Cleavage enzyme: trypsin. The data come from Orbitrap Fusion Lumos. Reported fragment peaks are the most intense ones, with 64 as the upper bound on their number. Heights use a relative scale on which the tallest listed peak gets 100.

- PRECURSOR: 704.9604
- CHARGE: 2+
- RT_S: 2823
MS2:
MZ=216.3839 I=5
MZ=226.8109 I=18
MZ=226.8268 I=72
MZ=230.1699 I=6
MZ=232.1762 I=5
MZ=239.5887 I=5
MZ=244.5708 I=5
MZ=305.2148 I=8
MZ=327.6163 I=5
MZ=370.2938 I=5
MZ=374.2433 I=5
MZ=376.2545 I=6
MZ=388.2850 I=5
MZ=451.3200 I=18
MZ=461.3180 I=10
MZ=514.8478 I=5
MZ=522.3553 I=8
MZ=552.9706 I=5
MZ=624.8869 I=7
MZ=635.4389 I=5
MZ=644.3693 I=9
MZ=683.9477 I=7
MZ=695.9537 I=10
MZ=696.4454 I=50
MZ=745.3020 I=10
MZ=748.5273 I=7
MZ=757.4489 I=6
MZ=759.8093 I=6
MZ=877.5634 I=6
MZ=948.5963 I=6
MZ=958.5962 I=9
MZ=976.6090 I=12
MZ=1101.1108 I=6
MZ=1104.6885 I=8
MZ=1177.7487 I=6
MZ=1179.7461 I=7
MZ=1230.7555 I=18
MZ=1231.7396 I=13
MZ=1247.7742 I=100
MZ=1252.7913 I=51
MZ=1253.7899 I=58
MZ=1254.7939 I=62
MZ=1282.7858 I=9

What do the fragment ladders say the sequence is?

The precursor ion at m/z 704.9604 carries charge 2+, so its neutral mass is 1407.906 Da.

y ions: C-terminus first, starting mass water plus a proton (19.018):
y1 451.3200: +432.3022 = K(+304.21)
y2 522.3553: +71.0353 = A
y3 635.4389: +113.0836 = L/I
y4 748.5273: +113.0884 = L/I
y5 877.5634: +129.0361 = E
y6 948.5963: +71.0329 = A
From the last y ion up to MH+: 460.32 = R with the terminal +304.21

Here is the b series, read from the N-terminus and starting from a proton (1.007):
b1 461.3180: +460.3107 = R with the terminal +304.21
b(n) 958.5962: +497.2782 = a gap (residues unknown)
Final b -> MH+ less water: 432.31 = K(+304.21)

With a calculated mass of 1407.906 Da, (tmtpro)-RAEIIAK(tmtpro) is the matched peptide. Telling L from I takes more than these masses.

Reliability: good, 95%
Next best: (tmtpro)-ARELLAK(tmtpro) (speculative, 5%)
Assignments (first sequence): 305.2148: intact tag; 451.3200: y1; 461.3180: b1; 522.3553: y2; 635.4389: y3; 644.3693: b3-NH3; 695.9537: p-H2O^2+; 696.4454: p-NH3^2+; 748.5273: y4; 757.4489: b4-NH3; 877.5634: y5; 948.5963: y6; 958.5962: b6